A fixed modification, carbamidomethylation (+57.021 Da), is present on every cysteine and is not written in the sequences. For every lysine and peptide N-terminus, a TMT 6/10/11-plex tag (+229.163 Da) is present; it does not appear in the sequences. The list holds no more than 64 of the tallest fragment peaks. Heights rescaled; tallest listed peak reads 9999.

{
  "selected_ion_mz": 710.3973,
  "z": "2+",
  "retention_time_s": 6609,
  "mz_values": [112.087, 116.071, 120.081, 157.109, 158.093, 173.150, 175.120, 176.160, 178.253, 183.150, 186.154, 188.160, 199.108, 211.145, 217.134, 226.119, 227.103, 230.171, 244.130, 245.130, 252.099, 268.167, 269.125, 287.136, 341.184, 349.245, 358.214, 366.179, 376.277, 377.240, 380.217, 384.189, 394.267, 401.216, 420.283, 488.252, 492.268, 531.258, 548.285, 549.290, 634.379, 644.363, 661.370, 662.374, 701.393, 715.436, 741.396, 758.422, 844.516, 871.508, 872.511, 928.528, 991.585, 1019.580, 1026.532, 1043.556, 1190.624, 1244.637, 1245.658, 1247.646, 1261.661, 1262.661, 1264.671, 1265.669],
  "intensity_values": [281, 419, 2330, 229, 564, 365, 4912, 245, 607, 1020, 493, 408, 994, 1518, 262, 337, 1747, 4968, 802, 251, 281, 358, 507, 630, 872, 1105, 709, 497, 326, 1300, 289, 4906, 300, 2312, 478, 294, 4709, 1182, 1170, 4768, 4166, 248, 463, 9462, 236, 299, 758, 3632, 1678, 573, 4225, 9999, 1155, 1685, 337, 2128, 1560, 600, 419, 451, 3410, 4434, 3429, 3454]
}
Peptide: FDGLPLFPER (secure)
Elemental formula: C65[13C]4H103N14[15N]O17
Explained intensity: 76%
Cleavages seen: 8 of 9
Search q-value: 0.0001
Source protein: Helicase domain protein (Dhaf_0637, B8FV56)
Location: 318-327
Order not fixed by the main ion series: P8-E9
Peak labels:
175.12	y1
401.22	y3
548.29	y4
661.37	y5
758.42	y6
871.51	y7
928.53	y8
1043.56	y9
377.24	b1
492.27	b2
549.29	b3
662.37	b4
872.51	b6
1019.58	b7
157.11	y1-H2O
158.09	y1-NH3
287.14	y2-NH3
384.19	y3-NH3
531.26	y4-NH3
741.40	y6-NH3
1026.53	y9-NH3
644.36	b4-H2O
349.25	a1
634.38	a4
844.52	a6
991.59	a7
701.39	p-H2O++
183.15	int(LP-CO)
199.11	int(PE-CO)
211.15	int(LP)
217.13	int(FP-CO)
227.10	int(PE)
245.13	int(FP)
268.17	int(GLP)
358.21	int(PLF)
112.09	Imm-R-NH3
120.08	Imm-F
230.17	cleaved tag

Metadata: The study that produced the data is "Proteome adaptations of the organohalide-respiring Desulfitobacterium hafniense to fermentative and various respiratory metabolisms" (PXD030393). Organism of origin: Desulfitobacterium hafniense DCB-2. Recorded for this sample: strain: DCB-2; material: cells; extract: OFF-Gel peptide fraction; fraction: 01. Protein cleavage by trypsin. Precursors were fragmented using HCD; instrument: Orbitrap Fusion Lumos.